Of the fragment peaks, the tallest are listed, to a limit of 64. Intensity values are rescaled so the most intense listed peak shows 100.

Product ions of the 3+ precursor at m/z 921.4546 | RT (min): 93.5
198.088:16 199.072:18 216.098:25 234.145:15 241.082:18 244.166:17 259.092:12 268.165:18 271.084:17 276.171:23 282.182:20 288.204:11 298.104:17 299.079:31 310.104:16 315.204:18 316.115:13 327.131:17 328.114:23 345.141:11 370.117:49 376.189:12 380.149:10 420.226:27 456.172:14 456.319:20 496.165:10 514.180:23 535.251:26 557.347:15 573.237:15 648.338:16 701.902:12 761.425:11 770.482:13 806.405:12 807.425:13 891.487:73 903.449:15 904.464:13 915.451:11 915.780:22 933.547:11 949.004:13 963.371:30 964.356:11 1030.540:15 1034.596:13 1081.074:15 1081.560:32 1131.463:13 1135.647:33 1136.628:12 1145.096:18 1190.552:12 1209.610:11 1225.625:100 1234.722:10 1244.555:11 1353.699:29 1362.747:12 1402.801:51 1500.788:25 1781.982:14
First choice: QSEEGATYDPALFKPETHLIDWSK
Confidence: 90%
Formula: C125H184N30O41
Precursor error: +6.7 ppm
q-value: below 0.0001
Organism: Bombyx mori
Observed mass: 2761.342 Da
Marked peaks: {"b2-H2O": 198.09, "b2-NH3": 199.07, "b2": 216.10, "y2": 234.15, "int(EE-H2O)": 241.08, "int(EE)": 259.09, "int(FK)": 276.17, "int(PAL)": 282.18, "int(EEG-H2O)": 298.10, "int(EEG)": 316.12, "b3-H2O": 327.13, "b3-NH3": 328.11, "b3": 345.14, "int(TYD)": 380.15, "y3": 420.23, "b4-H2O": 456.17, "b5-NH3": 514.18, "y4": 535.25, "int(PALFK)": 557.35, "y5": 648.34, "y6": 761.43, "y13^2": 807.43, "y15^2": 891.49, "parent-H2O^3": 915.45, "parent-NH3^3": 915.78, "y16^2": 949.00, "b9-H2O": 963.37, "b9-NH3": 964.36, "y17^2": 1030.54, "b11-H2O": 1131.46, "y20^2": 1145.10, "y21^2": 1209.61, "y10": 1225.63, "b12-H2O": 1244.56, "y11": 1353.70, "y12": 1500.79, "y15": 1781.98}

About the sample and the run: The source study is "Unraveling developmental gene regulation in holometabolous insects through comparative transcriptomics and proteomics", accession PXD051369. The sample material stems from Bombyx mori. The sample: material: whole animal; time: pupa, day 3 post-pupation; stage: pupa. The protease used was trypsin. Run on Orbitrap Exploris 480, fragmented with HCD.